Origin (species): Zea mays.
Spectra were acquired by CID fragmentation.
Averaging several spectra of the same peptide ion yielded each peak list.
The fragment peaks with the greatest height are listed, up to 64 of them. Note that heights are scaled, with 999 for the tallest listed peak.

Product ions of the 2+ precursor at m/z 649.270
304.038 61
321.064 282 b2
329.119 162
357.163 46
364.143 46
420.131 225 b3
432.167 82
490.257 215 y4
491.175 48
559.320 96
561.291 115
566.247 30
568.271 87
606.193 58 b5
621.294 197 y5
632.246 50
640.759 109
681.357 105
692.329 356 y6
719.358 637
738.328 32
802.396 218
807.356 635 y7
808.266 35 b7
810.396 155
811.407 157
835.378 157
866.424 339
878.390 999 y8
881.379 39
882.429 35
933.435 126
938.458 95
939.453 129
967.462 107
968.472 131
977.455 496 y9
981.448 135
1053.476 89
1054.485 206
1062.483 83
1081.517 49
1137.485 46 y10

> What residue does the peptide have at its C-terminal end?
R (arginine).

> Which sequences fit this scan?
C[Carbamidomethyl]C[Carbamidomethyl]VADAMSEVR
Confidence: 99%
Competing matches: none

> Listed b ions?
b2, b3, b5 and b7.

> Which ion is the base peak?
m/z 878.390 = y8; the last 8 residues (ADAMSEVR), charge 1+.